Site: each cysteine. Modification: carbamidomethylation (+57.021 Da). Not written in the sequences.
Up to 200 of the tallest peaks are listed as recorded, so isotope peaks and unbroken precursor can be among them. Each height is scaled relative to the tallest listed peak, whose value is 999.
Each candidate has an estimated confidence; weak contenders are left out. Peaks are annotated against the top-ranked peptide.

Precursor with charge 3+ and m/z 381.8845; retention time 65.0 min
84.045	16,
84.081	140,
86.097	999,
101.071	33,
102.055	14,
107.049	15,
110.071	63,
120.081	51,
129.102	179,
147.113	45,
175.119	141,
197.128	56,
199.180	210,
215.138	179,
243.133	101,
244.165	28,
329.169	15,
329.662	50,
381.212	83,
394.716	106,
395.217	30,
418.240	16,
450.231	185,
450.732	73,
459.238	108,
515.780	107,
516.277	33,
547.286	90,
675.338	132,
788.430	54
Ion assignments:
- 175.119: y1 +R
- 418.240: y3 +KD
- 547.286: y4 +E
- 675.338: y5 +Q
- 788.430: y6 +I
- 394.716: y6^2+
- 459.238: y7^2+ +E
- 515.780: y8^2+ +L
- 329.169: y5-H2O^2+
- 329.662: y5-NH3^2+
- 450.231: y7-H2O^2+
- 199.180: a2
- 215.138: internal LE-CO
- 243.133: internal LE
- 84.045: Imm-E-H2O
- 84.081: Imm-K-NH3
- 86.097: Imm-L/I
- 101.071: Imm-Q
- 102.055: Imm-E
- 395.217: y6^2+ isotope
- 450.732: y7-H2O^2+ isotope
- 516.277: y8^2+ isotope
Best candidate: LLEIQEKDR (prob. 99%)
Theoretical neutral mass: 1142.6295 Da
Mass error: +1.9 ppm
Bond coverage: 7 of 8
Measured neutral mass: 1142.632 Da
Stretches of unproven order: K7-D8

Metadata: The sample under study is from Pseudomonas putida KT2440. Sample conditions: strain: PaW85 (KT2440 isogenic); material: whole cells; genotype: rluA deletion; medium: M9 glucose + casamino acids; time: mid-log phase. Digest: trypsin. MS/MS acquired on LTQ Orbitrap XL.